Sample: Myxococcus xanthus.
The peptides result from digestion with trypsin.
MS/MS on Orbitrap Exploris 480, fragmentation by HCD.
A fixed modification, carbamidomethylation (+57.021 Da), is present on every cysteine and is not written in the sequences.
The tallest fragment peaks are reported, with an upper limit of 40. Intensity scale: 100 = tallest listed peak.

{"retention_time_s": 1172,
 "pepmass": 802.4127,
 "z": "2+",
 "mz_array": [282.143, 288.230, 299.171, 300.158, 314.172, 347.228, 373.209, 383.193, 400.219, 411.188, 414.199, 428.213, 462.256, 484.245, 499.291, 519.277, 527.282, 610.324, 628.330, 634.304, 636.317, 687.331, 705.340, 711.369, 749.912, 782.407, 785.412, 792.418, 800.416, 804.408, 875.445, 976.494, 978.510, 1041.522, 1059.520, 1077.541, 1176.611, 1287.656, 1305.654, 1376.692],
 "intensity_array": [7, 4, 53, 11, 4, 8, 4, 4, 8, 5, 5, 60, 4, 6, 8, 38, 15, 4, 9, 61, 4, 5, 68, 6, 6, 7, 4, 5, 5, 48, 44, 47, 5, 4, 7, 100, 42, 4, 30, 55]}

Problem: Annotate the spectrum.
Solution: y3 +LSK = 347.228, y4 +D = 462.256, y5 +G = 519.277, y6 +N(deam) = 634.304, y7 +A = 705.340, y8 +V = 804.408, y9 +A = 875.445, y10 +T = 976.494, y11 +T = 1077.541, y12 +V = 1176.611, y13 +E = 1305.654, y14 +A = 1376.692, b3 +NIA = 299.171, b4 +E = 428.213, b5 +V = 527.282, b6 +T = 628.330, b8 +TA = 800.416, y7-H2O = 687.331, b3-NH3 = 282.143, b4-NH3 = 411.188, b6-H2O = 610.324, b7-H2O = 711.369, b8-H2O = 782.407, a4 = 400.219, a5 = 499.291, int. IAE = 314.172, int. VTTA = 373.209

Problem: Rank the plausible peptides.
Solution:
- NIAEVTTAVAN(deam)GDLSK (prob. 99%)

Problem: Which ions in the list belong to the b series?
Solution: b3, b4, b5, b6 and b8.

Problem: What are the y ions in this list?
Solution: y3, y4, y5, y6, y7, y8, y9, y10, y11, y12, y13 and y14.